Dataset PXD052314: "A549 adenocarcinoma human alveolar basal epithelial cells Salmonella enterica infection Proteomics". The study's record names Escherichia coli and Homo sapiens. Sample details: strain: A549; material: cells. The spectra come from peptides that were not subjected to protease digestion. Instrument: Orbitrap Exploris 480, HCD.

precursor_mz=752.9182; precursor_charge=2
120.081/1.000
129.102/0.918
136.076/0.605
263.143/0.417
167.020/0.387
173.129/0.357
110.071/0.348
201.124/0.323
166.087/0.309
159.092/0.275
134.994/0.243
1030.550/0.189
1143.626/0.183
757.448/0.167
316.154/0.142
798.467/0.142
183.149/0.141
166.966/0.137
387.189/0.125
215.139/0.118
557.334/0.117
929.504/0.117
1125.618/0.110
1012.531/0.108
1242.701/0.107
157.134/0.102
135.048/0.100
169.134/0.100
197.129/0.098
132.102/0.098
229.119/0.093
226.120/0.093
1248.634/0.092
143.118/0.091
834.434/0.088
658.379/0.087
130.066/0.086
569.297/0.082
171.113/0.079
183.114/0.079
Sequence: SLDAVSLKDTLVML
Match confidence: near certain
Lower-ranked matches: nothing close
Elemental formula: C66H117N15O22S
Precursor mass error: +0.0 ppm
Share of listed intensity explained: 28%
Cleavages seen: 8 of 13
Protein: Cytoplasmic dynein 1 light intermediate chain 1 (DYNC1LI1, Q9Y6G9)
Position in protein: 135-148
Protein's organism: Homo sapiens
What each peak is: 263.143: y2, 173.129: a2, 201.124: b2, 1030.550: b10, 1143.626: b11, 316.154: b3, 387.189: b4, 929.504: b9, 1125.618: b11-H2O, 1012.531: b10-H2O, 1242.701: b12, 132.102: y1, 183.114: b2-H2O